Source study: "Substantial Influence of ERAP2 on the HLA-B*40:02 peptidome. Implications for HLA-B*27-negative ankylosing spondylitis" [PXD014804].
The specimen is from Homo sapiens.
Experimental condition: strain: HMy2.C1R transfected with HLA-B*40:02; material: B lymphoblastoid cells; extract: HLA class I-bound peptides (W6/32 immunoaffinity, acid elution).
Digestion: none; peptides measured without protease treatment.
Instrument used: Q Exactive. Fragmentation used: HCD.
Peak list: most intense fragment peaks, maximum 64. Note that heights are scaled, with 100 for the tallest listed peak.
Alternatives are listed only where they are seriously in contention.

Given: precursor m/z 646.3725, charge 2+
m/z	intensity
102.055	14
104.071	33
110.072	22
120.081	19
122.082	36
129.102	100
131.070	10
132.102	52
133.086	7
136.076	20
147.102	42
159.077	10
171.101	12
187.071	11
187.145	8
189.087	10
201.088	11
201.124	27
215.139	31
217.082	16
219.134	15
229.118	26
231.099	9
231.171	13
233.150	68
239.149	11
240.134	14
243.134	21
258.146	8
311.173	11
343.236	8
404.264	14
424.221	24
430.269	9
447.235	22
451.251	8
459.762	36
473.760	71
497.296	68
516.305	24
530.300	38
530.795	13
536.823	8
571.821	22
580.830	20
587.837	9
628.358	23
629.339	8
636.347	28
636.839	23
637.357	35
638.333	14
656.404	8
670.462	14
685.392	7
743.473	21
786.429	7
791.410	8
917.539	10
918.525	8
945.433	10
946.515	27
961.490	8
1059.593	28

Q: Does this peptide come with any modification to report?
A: No reportable modification.

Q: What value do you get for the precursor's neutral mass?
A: The calculation (m/z − 1.00728) × 2 returns 1290.730 Da.

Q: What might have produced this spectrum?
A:
#1 KEIQHPNVITL, secure

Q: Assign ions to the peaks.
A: 102.055 is Imm-E; 110.072 is Imm-H; 132.102 is y1; 215.139 is y2-H2O; 233.150 is y2; 240.134 is b2-H2O; 258.146 is b2; 311.173 is internal PNV; 343.236 is a3; 424.221 is b7++; 473.760 is b8++; 530.300 is b9++; 571.821 is b10-H2O++; 580.830 is b10++; 636.347 is b5; 637.357 is prec-H2O++; 656.404 is y6; 946.515 is b8; 1059.593 is b9